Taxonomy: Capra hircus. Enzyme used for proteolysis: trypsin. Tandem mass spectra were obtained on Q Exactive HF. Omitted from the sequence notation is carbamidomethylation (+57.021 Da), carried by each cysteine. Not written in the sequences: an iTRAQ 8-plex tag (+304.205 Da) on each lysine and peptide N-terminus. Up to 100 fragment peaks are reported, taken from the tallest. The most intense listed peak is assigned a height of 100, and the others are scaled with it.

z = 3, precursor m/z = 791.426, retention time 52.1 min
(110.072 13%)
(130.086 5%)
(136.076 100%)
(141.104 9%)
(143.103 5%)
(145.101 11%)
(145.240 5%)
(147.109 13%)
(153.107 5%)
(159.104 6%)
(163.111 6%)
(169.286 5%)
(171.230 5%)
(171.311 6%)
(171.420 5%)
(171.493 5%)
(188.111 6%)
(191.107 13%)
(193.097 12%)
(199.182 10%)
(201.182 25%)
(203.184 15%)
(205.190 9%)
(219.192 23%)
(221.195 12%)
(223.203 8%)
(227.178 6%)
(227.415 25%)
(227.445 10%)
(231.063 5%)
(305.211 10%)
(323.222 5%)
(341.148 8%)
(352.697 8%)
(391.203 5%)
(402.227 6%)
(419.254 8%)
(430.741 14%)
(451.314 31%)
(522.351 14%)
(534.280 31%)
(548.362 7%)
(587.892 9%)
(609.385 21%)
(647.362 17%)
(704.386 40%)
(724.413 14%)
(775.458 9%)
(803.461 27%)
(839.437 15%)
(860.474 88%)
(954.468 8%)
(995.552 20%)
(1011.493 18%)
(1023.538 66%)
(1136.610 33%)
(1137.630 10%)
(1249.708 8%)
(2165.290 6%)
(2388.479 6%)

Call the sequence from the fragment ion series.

At charge 3+, a precursor m/z of 791.426 gives a neutral mass of 2371.256 Da.

y ions read from the C-terminal end; the starting point is water plus a proton (19.018):
y1 451.314: +432.296 = K(+304.21)
y2 522.351: +71.037 = A
y3 609.385: +87.034 = S
y4 724.413: +115.028 = D
How far from the last y ion to MH+? 1647.85 = a stretch of undetermined residues

b-ion series, N-terminus onward, starting at 1.007 (a proton):
b1 419.254: +418.247 = N with the terminal +304.21
b2 534.280: +115.026 = D
b3 647.362: +113.082 = L/I
b4 704.386: +57.024 = G
b5 803.461: +99.075 = V
b6 860.474: +57.013 = G
b7 1023.538: +163.064 = Y
b8 1136.610: +113.072 = L/I
b9 1249.708: +113.098 = L/I

Between the cleavages of b 1249.708 and y 724.413, by the precursor mass: 399.15 = a stretch of undetermined residues

Partial sequence: NDLGVGYLL<gap 399.15>DSAK. Read L as L or I.

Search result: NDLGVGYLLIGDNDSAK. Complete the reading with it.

399.15: IGDN, 399.175 by calculation
Whole peptide: calculated 2371.284 Da, measured 2371.256.

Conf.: 0.90
Interpreted peaks: 136.076 imm. Y | 305.211 whole tag | 419.254 b1 | 451.314 y1 | 522.351 y2 | 534.280 b2 | 609.385 y3 | 647.362 b3 | 704.386 b4 | 724.413 y4 | 775.458 a5 | 803.461 b5 | 860.474 b6 | 1023.538 b7 | 1136.610 b8 | 1249.708 b9